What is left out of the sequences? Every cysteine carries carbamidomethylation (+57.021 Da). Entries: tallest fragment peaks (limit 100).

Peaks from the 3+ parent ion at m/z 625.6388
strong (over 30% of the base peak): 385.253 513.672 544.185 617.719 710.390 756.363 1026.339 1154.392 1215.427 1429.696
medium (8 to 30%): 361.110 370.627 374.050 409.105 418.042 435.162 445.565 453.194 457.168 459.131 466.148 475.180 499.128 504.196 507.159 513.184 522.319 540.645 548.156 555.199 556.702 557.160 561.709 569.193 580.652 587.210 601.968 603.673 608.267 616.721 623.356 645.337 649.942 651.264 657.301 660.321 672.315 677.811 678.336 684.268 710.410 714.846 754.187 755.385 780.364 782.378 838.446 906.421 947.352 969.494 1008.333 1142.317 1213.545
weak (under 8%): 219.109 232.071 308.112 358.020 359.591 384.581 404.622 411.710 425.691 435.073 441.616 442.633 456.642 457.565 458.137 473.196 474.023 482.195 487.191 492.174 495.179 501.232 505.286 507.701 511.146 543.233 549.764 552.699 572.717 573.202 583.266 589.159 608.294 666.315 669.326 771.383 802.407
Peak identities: [(385.253, "y3 +PIR"), (522.319, "y4 +H"), (623.356, "y5 +T"), (710.390, "y6 +S"), (838.446, "y7 +Q"), (969.494, "y8 +M"), (549.764, "y9²⁺ +E"), (1213.545, "y10 +D"), (714.846, "y12²⁺ +SK"), (771.383, "y13²⁺ +I"), (219.109, "b2 +AF"), (906.421, "b8"), (583.266, "b10²⁺ +MQ"), (505.286, "y4-NH3"), (645.337, "b6-NH3")]
Ranking:
1) AFDISKDEMQSTHPIR - confident, 99%
Modifications: none | Formula: C80H127N23O27S | Theoretical neutral mass: 1873.8992 Da | Intensity explained: 19% | Bonds covered: 11 of 15 | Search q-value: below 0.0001 | Observed mass: 1873.895 Da

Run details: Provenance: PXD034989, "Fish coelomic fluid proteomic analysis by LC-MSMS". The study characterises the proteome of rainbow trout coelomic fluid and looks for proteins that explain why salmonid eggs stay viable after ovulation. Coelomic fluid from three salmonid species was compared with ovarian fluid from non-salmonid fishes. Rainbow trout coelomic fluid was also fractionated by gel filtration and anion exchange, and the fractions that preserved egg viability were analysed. Digestion enzyme: trypsin. Data were collected on timsTOF Pro.